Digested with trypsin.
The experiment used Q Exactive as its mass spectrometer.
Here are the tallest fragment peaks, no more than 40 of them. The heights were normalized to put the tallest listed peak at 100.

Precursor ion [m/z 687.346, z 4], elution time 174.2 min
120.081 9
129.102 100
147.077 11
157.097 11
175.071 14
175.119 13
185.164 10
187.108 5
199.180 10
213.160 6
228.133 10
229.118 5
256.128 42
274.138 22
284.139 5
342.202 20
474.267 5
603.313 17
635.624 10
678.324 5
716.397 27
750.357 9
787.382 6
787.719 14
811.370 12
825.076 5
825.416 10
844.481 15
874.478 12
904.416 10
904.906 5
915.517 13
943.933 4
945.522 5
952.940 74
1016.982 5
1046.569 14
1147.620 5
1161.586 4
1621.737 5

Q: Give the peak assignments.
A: y1 175.119, y4 474.267, y5 603.313, y6 716.397, y7 844.481, y8 915.517, y9 1046.569, y10 1161.586, y14 1621.737, y14++ 811.370, y15++ 904.416, y16++ 952.940, y16+++ 635.624, y17++ 1016.982, y17+++ 678.324, y20+++ 787.382, b2 175.071, b3 274.138, b22+++ 825.076, y16-H2O++ 943.933, b3-H2O 256.128, a2 147.077, VL-CO internal 185.164, SV internal 187.108, VL internal 213.160, LD internal 229.118, PW internal 284.139, LLD internal 342.202, y20+++ isotope 787.719, b22+++ isotope 825.416

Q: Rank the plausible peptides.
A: SSVLLDVKPWDDETDMAKLEEAVR - 0.99